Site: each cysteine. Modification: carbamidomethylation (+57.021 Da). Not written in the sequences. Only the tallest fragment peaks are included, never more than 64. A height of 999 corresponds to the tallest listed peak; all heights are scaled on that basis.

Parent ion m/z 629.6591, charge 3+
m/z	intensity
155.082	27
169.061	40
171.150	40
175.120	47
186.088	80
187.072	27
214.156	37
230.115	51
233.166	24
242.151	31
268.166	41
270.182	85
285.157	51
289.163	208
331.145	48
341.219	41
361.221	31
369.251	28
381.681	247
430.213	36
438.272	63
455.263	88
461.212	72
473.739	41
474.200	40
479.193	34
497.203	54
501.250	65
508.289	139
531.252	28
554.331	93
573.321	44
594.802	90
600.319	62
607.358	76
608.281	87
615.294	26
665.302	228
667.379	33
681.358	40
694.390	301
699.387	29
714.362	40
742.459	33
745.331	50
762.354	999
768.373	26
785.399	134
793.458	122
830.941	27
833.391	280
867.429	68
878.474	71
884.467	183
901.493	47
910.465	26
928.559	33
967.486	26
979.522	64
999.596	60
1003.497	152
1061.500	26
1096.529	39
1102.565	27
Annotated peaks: internal-PG (155.082) | b(2)-NH3 (169.061) | y(1) (175.120) | b(2) (186.088) | internal-K(+42.01)A-CO (214.156) | internal-K(+42.01)A (242.151) | internal-VK(+42.01) (270.182) | b(3) (285.157) | y(2) (289.163) | internal-VCA (331.145) | internal-AVK(+42.01) (341.219) | internal-VK(+42.01)V (369.251) | y(7)++ (381.681) | internal-K(+42.01)VC (430.213) | internal-VK(+42.01)AP (438.272) | b(4) (455.263) | y(4) (461.212) | internal-PGFGD (474.200) | internal-K(+42.01)VCA (501.250) | b(5) (554.331) | y(5) (608.281) | y(6) (665.302) | b(6) (714.362) | y(7)-NH3 (745.331) | y(7) (762.354) | b(7)-NH3 (768.373) | b(7) (785.399) | y(8) (833.391) | b(8) (884.467) | y(9) (1003.497) | y(10) (1102.565)
First choice: GQVK(+42.01)VCAVK(+42.01)APGFGDNR (0.90)
Elemental formula: C81H131N25O25S
Calculated monoisotopic mass: 1885.9469 Da
Precursor mass error: +4.6 ppm
Share of listed intensity explained: 66%
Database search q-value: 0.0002
From protein: Heat shock protein 60, mitochondrial (HSP60, P19882)
Taxon: Saccharomyces cerevisiae
Residues the ladder does not order: G1-Q2, G14-D15

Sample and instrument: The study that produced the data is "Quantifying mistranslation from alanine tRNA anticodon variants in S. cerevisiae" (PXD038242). Derived from Saccharomyces cerevisiae. The study measures how much alanine is wrongly incorporated into yeast proteins when cells express one of 57 alanine tRNAs with altered anticodons. Each strain carries a single-copy plasmid with one tRNA variant under doxycycline induction, and the proteome is analysed by LC-MS/MS to detect substitutions of the codon-specified amino acid by alanine. Conditions of this sample: material: cells; medium: medium lacking leucine and uracil. The protease here was trypsin. Instrument used: Orbitrap Eclipse. Fragmentation used: HCD.